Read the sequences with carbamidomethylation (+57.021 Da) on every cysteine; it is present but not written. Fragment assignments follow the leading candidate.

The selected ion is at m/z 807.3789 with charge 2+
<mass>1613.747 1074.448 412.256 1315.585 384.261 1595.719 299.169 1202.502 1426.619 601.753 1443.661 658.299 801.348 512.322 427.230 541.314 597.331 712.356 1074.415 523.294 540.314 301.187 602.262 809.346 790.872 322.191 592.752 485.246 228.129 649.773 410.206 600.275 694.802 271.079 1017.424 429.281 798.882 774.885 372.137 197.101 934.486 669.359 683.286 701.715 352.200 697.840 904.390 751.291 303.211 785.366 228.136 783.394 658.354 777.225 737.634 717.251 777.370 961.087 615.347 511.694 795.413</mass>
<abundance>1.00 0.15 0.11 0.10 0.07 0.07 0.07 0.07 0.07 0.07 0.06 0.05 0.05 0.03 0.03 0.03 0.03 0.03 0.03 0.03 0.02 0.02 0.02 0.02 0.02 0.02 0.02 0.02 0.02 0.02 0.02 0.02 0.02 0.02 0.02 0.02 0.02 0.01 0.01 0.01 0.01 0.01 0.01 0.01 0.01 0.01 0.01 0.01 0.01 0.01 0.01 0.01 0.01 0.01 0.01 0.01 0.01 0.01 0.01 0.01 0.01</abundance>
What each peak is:
- 322.191: y2
- 485.246: y3
- 600.275: y4
- 801.348: y6
- 1017.424: y8
- 1074.448: y9
- 1202.502: y10
- 601.753: y10^2+
- 1315.585: y11
- 658.299: y11^2+
- 1443.661: y13
- 228.136: b3
- 299.169: b4
- 412.256: b5
- 540.314: b6
- 597.331: b7
- 712.356: b8
- 592.752: y10-H2O^2+
- 1426.619: y13-NH3
- 523.294: b6-NH3
- 795.413: b9-H2O
- 384.261: a5
- 798.882: parent-NH3^2+
- 1613.747: parent
Call: GLGALQGDTSNDYFR, 99%
Elemental formula: C69H104N20O25; Calculated monoisotopic mass: 1612.7481 Da; Mass error: -3.0 ppm; Bond coverage: 11 of 14; Source protein: Prepilin-type N-terminal cleavage/methylation domain-containing protein (Amuc_0394, B2UNC1); Order not shown by the fragments: G1-L2, S10-N11, F14-R15

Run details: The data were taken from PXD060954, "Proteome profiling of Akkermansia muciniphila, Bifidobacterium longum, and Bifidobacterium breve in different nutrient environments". This sample is of Akkermansia muciniphila ATCC BAA-835 origin. Digestion of the proteins employed trypsin. The mass spectrometer was timsTOF Pro.